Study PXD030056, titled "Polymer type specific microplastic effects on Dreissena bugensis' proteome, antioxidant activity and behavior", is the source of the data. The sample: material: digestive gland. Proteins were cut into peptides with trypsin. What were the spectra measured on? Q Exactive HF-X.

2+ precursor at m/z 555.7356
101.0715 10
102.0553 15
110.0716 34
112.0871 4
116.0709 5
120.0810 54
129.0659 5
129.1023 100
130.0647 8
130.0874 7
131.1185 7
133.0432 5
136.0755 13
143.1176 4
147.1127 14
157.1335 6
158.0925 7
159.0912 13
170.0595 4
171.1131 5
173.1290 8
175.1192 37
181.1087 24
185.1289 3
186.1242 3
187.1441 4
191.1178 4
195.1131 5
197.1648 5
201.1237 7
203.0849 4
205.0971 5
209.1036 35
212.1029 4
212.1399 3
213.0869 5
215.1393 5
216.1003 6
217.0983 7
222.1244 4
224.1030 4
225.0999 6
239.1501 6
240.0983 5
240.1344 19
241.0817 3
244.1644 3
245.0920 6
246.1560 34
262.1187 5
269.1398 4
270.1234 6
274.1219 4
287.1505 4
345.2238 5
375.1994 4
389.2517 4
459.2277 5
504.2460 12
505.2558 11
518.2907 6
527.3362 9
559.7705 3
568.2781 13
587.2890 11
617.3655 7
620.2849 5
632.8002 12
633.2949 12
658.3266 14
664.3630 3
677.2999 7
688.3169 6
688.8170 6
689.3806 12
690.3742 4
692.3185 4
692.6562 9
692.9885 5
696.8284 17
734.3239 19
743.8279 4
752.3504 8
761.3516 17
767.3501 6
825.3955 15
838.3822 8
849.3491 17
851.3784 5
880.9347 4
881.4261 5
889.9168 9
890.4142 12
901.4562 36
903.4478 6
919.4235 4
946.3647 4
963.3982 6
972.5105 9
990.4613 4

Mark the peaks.
112.09 [imm R-NH3], 120.08 [imm F], 133.04 [imm C(cam)], 158.09 [y1-NH3], 175.12 [y1], 245.09 [b2-NH3], 262.12 [b2], 345.22 [y3], 505.26 [y4], 620.28 [y5], 677.30 [y6], 734.32 [y7], 849.35 [y8], 946.36 [y9-NH3], 963.40 [y9]

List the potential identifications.
  FNDGGDC[Carbamidomethyl]GLR 99%

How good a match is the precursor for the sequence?
With a calculated m/z of 555.7353, the error comes to +0.6 ppm.

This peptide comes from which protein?
Large ribosomal subunit protein uL30 (DPMN_069956, A0A9D3Z553, Dreissena polymorpha), residues 223 to 232.

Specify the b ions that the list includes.
b2.